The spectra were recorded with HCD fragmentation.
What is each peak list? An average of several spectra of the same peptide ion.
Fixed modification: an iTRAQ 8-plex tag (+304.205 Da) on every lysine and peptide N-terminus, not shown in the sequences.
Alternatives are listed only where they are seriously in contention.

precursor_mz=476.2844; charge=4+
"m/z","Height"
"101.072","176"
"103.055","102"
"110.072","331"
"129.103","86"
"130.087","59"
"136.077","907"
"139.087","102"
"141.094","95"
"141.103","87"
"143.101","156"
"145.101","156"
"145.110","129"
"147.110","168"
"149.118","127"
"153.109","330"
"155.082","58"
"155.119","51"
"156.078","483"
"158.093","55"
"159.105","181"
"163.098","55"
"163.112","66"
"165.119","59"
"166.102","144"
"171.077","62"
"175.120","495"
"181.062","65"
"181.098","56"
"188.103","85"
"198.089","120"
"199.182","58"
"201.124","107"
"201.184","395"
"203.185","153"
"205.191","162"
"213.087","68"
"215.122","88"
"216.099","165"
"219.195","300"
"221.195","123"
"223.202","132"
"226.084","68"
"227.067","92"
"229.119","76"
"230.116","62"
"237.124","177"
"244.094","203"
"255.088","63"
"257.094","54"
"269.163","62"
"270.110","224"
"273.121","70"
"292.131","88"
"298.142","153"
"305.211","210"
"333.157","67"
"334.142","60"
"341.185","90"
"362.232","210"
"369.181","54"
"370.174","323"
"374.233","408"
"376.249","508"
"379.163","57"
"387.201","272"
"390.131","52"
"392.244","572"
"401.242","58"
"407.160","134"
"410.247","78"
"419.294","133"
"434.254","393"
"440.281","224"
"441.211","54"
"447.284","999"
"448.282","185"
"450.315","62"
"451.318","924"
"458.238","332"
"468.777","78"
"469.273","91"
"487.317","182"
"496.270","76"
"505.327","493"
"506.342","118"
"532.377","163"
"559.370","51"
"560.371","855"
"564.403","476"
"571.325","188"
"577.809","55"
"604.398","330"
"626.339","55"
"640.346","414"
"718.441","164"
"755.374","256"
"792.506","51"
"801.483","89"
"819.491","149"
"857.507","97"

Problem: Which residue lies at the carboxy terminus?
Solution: That is lysine (K).

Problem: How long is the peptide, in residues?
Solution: It has 11 residues.

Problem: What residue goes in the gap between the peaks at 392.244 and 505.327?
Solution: The spacing comes out at 113.083. That corresponds to leucine or isoleucine (L/I), residue mass 113.084.

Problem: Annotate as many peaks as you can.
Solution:
imm Q: 101.072
imm Y: 136.077
cleaved tag: 305.211
int. NTY: 379.163
b1: 392.244
int. YQD: 407.160
y1: 451.318
b2-H2O: 487.317
b2: 505.327
y2: 564.403
b3: 604.398
b4: 718.441
y4: 792.506
b5-H2O: 801.483
b5: 819.491

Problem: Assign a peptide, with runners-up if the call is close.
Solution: SLVNTYQDILK
Est. probability: 99%

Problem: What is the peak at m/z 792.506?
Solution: The signal at m/z 792.506 corresponds to y4, namely the last 4 residues (DILK), charge 1+.

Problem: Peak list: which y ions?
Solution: y1, y2 and y4.

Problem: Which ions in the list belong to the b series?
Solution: b1, b2, b3, b4 and b5.